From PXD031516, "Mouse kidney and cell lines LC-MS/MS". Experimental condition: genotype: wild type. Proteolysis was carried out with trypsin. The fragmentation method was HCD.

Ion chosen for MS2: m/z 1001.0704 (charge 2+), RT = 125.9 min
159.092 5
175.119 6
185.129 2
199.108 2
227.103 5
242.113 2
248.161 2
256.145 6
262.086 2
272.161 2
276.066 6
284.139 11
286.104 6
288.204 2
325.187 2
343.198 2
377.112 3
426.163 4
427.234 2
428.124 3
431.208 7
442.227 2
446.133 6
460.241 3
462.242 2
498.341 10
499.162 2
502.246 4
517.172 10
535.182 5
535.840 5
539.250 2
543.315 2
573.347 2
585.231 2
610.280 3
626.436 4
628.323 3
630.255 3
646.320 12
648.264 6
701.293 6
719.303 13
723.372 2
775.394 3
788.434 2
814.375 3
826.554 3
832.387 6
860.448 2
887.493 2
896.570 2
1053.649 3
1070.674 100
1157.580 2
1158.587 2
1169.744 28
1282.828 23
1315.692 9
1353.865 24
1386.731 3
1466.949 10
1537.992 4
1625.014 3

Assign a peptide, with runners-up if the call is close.
DC[Carbamidomethyl]TSALALVPFSIKPLLR, probability 0.90

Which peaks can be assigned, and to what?
175.119: y1 +R, 288.204: y2 +L, 498.341: y4 +PL, 626.436: y5 +K, 826.554: y7 +SI, 1070.674: y9 +PF, 535.840: y9 2+, 1169.744: y10 +V, 1282.828: y11 +L, 1353.865: y12 +A, 1466.949: y13 +L, 1537.992: y14 +A, 1625.014: y15 +S, 276.066: b2 +DC[Carbamidomethyl], 377.112: b3 +T, 535.182: b5 +SA, 648.264: b6 +L, 719.303: b7 +A, 832.387: b8 +L, 1053.649: y9-NH3, 446.133: b4-H2O, 517.172: b5-H2O, 630.255: b6-H2O, 701.293: b7-H2O, 814.375: b8-H2O, 185.129: internal AL, 262.086: internal C[Carbamidomethyl]T, 272.161: internal SAL, 343.198: internal SALA

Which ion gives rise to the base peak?
The peak at m/z 1070.674 comes from y9, that is, the last 9 residues (PFSIKPLLR), charge 1+.

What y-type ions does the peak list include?
y1, y2, y4, y5, y7, y9, y10, y11, y12, y13, y14 and y15.

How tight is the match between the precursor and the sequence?
The error is +6.7 ppm relative to the theoretical m/z of 1001.0637.